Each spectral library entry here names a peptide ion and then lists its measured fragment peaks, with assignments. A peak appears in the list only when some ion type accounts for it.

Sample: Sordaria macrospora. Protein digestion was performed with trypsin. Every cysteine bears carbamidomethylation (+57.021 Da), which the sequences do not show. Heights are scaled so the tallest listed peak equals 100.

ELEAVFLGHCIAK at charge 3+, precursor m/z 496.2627
120.081 53 imm F
129.102 11 y1-H2O
130.086 7 y1-NH3
147.113 13 y1
173.092 6 internal-EA-CO
183.077 6 internal-EA-H2O
195.087 3 internal-GH
200.139 3 y2-H2O
201.087 26 internal-EA
201.123 4 y2-NH3
215.139 40 a2
218.150 10 y2
225.123 27 b2-H2O
233.165 22 internal-FL-CO
243.134 6 b2
247.144 9 internal-VF
261.161 6 internal-FL
282.145 5 internal-EAV-H2O
300.154 9 internal-EAV
314.169 2 internal-LEA
314.665 8 y5^2+
318.181 9 internal-AVF
331.234 3 y3
343.175 12 y6^2+
354.166 26 b3-H2O
355.117 8 internal-GHC
399.717 24 y7^2+
425.203 10 b4-H2O
468.203 8 internal-LGHC
473.251 41 y8^2+
491.264 15 y4
522.786 12 y9^2+
558.302 6 y10^2+
613.821 8 y11-H2O^2+
622.824 5 y11^2+
628.325 11 y5
685.344 100 y6
798.430 44 y7
945.496 38 y8
1044.561 5 y9
Confidence in the match: very high, 99%

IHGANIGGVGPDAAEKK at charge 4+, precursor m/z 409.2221
127.087 11 internal-GP-CO
129.102 30 y1-H2O
130.086 3 y1-NH3
147.113 5 y1
155.082 5 internal-GP
157.097 6 internal-GV
195.088 1 internal-HG
213.086 5 internal-PD
214.118 5 internal-GGV
223.156 2 a2
243.110 1 internal-GAN
251.150 19 b2
266.125 3 internal-HGA
270.108 9 internal-GPD
271.140 3 internal-GGVG
275.207 14 y2
284.124 2 internal-PDA
308.171 6 b3
341.145 2 internal-GPDA
370.699 2 y7-H2O^2+
379.208 7 b4
379.706 13 y7^2+
380.164 8 internal-HGAN
386.239 4 y3-H2O
399.210 2 y8-H2O^2+
404.249 4 y3
457.749 3 y9^2+
465.258 10 a5
475.290 8 y4
476.225 5 b5-NH3
484.202 3 internal-PDAAE
486.261 4 y10^2+
493.251 79 b5
505.767 2 y11-H2O^2+
546.325 18 y5
578.343 10 a6
606.333 3 b6
612.297 2 internal-PDAAEK
643.335 2 y6-H2O
661.350 22 y6
692.386 1 a8
703.357 7 b8-NH3
720.379 7 b8
758.404 20 y7
797.405 2 y8-H2O
815.427 100 y8
1028.539 15 y11
Confidence in the match: very high, 99%

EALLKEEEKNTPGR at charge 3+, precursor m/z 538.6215
155.081 14 internal-PG
157.134 5 internal-AL-CO
173.092 34 a2
175.119 13 y1
183.076 15 b2-H2O
185.128 5 internal-AL
199.180 9 internal-LL-CO
201.087 36 b2
227.175 3 internal-LL
232.140 3 y2
242.186 10 internal-LK
296.161 11 b3-H2O
312.167 8 y3-NH3
314.170 17 b3
329.193 79 y3
336.693 4 y6^2+
369.177 4 internal-KEE-H2O
387.188 5 internal-KEE
401.214 6 y7^2+
409.245 6 b4-H2O
430.240 44 y4
516.226 8 internal-KEEE
527.259 11 y5-NH3
544.282 100 y5
583.802 3 b10-H2O^2+
585.300 5 y10-H2O^2+
585.789 9 y10-NH3^2+
642.334 5 y11-NH3^2+
666.383 10 b6-H2O
672.378 18 y6
684.389 3 b6
783.403 10 y7-H2O
795.420 12 b7-H2O
801.423 11 y7
813.429 5 b7
924.460 10 b8-H2O
930.464 20 y8
942.473 3 b8
1041.484 16 y9-H2O
1052.561 3 b9-H2O
1059.503 36 y9
1070.558 2 b9
1187.586 63 y10
1300.683 44 y11
1413.768 29 y12
1484.802 5 y13
Confidence in the match: very high, 99%

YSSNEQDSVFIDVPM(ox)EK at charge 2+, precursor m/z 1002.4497
147.113 3 y1
202.082 3 internal-SN
223.108 3 a2
233.092 2 b2-H2O
244.093 7 internal-NE
251.103 5 b2
276.156 2 y2
320.125 2 b3-H2O
331.124 3 internal-SNE
359.196 3 y3-CH4SO
374.138 5 internal-PM(ox)E
376.187 2 internal-FID
418.155 4 internal-SSNE
423.190 4 y3
452.173 2 b4
456.243 34 y4-CH4SO
459.184 2 internal-SNEQ
502.229 5 y4-H2O
520.243 100 y4
555.314 4 y5-CH4SO
581.223 8 b5
619.312 26 y5
670.342 4 y6-CH4SO
734.339 18 y6
807.289 2 b7-NH3
824.301 3 b7
847.415 10 y7
993.378 3 b9-NH3
994.492 36 y8
1093.553 5 y9
1180.583 4 y10
1295.602 5 y11
1296.605 6 y11 iso1
1406.667 3 y12-NH3
Confidence in the match: very high, 99%